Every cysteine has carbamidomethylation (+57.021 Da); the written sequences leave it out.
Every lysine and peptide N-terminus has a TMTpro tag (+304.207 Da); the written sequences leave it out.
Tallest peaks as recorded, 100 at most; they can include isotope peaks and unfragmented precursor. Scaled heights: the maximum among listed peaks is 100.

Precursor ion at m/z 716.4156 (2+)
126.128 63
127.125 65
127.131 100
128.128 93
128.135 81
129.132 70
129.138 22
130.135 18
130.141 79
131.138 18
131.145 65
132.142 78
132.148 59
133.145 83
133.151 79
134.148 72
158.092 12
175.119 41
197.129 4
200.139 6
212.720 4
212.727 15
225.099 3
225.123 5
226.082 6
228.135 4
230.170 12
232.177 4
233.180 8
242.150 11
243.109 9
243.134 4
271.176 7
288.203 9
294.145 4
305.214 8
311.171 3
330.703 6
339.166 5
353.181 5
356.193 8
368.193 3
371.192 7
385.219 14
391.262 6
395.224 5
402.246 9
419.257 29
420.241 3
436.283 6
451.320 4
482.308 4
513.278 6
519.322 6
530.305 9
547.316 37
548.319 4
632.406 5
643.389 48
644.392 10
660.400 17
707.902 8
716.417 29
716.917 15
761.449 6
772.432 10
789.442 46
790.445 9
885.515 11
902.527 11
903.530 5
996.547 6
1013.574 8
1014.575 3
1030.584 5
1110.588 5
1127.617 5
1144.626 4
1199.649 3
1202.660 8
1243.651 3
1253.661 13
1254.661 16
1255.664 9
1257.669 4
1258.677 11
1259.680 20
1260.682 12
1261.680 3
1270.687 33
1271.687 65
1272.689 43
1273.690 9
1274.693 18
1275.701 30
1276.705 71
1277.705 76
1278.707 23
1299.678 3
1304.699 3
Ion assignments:
y(1) +R 175.119
y(2) +L 288.203
y(3) +N 402.246
y(4) +Q 530.305
y(5) +I 643.389
y(6) +E 772.432
y(7) +L 885.515
y(8) +Q 1013.574
b(1) +N 419.257
b(2) +Q 547.316
b(3) +L 660.400
b(4) +E 789.442
b(5) +I 902.527
b(6) +Q 1030.584
b(7) +N 1144.626
y(1)-NH3 158.092
y(2)-NH3 271.176
y(3)-NH3 385.219
y(4)-NH3 513.278
y(8)-NH3 996.547
a(1) 391.262
a(2) 519.322
a(3) 632.406
a(4) 761.449
p-NH3 2+ 707.902
p 2+ 716.417
internal QLE-H2O 353.181
internal IQN 356.193
internal QLE 371.192
intact tag 305.214
tag reporter 126.128
tag reporter 127.125
tag reporter 127.131
tag reporter 128.128
tag reporter 128.135
tag reporter 129.132
tag reporter 129.138
tag reporter 130.135
tag reporter 130.141
tag reporter 131.138
tag reporter 131.145
tag reporter 132.142
tag reporter 132.148
tag reporter 133.145
tag reporter 133.151
tag reporter 134.148
b(2) isotope 548.319
y(5) isotope 644.392
p 2+ isotope 716.917
b(4) isotope 790.445
b(5) isotope 903.530
y(8) isotope 1014.575
Suggested sequence: NQLEIQNLR
How sure: 99%
Close rivals: none in contention
Protein: Pyruvate dehydrogenase phosphatase regulatory subunit, mitochondrial (Pdpr, A0A8I5ZQQ3); Residues: 367-375; Protein's organism: Rattus norvegicus; Order not shown by the fragments: none

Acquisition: The sample was taken from Rattus norvegicus. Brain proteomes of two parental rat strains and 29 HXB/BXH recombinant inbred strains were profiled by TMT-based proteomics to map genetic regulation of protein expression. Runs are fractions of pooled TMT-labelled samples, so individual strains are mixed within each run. The sample: material: whole brain. The digestion used trypsin. Recorded with HCD fragmentation (instrument: Orbitrap Fusion).